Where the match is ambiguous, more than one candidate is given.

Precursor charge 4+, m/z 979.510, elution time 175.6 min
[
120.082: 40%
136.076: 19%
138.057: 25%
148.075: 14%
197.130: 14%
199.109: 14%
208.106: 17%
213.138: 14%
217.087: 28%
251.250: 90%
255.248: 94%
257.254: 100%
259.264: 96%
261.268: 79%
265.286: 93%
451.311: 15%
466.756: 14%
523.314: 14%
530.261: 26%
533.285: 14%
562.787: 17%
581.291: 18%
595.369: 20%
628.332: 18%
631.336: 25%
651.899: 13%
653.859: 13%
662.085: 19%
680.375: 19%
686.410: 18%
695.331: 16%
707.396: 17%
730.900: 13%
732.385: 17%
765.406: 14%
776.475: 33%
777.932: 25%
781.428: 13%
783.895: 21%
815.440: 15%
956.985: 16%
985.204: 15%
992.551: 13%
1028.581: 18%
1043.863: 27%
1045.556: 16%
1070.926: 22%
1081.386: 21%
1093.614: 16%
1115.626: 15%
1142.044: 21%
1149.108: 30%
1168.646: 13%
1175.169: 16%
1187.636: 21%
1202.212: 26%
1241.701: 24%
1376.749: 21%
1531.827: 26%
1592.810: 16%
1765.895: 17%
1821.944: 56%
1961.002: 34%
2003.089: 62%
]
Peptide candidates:
1. [TMTpro]-AFAGDIANQLATDAVQIFGGYGFNTEYPVEK[TMTpro] 60%
Interpreted peaks: 120.082: F immonium; 136.076: Y immonium; 451.311: y1; 523.314: b2; 776.475: y4; 1376.749: b11; 1592.810: b13

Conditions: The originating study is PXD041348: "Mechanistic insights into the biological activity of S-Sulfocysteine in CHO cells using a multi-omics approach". The sample comes from Cricetulus griseus. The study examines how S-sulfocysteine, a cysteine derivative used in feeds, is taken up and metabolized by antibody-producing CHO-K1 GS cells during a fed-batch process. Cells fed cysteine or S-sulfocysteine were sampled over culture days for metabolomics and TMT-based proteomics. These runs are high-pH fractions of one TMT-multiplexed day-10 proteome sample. Recorded for this sample: run type: fraction series; strain: CHO-K1 GS; material: cells; extract: tryptic peptides, high pH reversed-phase fraction; fraction: fraction 4. Digestion enzyme: trypsin. Tandem mass spectra were obtained on timsTOF Pro.